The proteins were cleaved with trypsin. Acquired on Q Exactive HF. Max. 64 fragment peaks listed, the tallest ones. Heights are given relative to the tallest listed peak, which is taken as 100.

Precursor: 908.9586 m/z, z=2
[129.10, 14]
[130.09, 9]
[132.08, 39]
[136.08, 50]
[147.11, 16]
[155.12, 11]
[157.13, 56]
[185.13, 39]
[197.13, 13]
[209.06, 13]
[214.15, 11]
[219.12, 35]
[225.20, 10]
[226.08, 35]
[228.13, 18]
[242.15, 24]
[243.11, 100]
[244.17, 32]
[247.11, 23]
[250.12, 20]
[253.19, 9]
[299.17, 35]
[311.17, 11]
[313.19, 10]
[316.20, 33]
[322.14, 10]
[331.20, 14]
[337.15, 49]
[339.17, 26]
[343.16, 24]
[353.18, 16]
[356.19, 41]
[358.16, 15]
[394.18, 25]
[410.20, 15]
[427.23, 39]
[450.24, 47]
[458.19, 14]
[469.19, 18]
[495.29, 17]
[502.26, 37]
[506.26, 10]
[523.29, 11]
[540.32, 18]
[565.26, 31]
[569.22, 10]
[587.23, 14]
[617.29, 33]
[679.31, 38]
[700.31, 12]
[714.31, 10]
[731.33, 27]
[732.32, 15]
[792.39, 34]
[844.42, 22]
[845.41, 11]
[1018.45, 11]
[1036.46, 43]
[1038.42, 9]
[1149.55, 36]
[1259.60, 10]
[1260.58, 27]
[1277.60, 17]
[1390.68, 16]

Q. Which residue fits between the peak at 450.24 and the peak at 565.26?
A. Between the peaks lies a gap of 115.02, matching aspartate (D), for which the residue mass is 115.03.

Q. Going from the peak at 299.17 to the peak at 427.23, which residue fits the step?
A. Observed 128.06, residue mass 128.06, matched to glutamine (Q).

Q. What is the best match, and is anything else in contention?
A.
1. ALNQLQIEDLNDLSCK | secure, 99%

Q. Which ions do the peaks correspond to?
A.
  129.10 y1-H2O
  130.09 y1-NH3
  147.11 y1
  157.13 a2
  185.13 b2
  214.15 internal-QL-CO
  228.13 internal-LN
  242.15 internal-QL
  243.11 internal-NQ
  250.12 y2
  299.17 b3
  337.15 y3
  343.16 internal-DLN
  356.19 internal-LNQ
  358.16 internal-IED
  410.20 b4-NH3
  427.23 b4
  450.24 y4
  458.19 internal-DLND
  523.29 b5-NH3
  540.32 b5
  565.26 y5
  679.31 y6
  792.39 y7
  1018.45 y9-H2O
  1036.46 y9
  1149.55 y10
  1259.60 y11-H2O
  1260.58 y11-NH3
  1277.60 y11
  1390.68 y12

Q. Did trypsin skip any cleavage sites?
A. Zero missed sites.

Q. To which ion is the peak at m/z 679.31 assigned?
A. mz=679.31; ion=y6; description=the last 6 residues (NDLSCK), charge 1+

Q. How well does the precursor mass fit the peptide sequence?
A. Compared with the calculated m/z (908.9591), the error amounts to -0.6 ppm.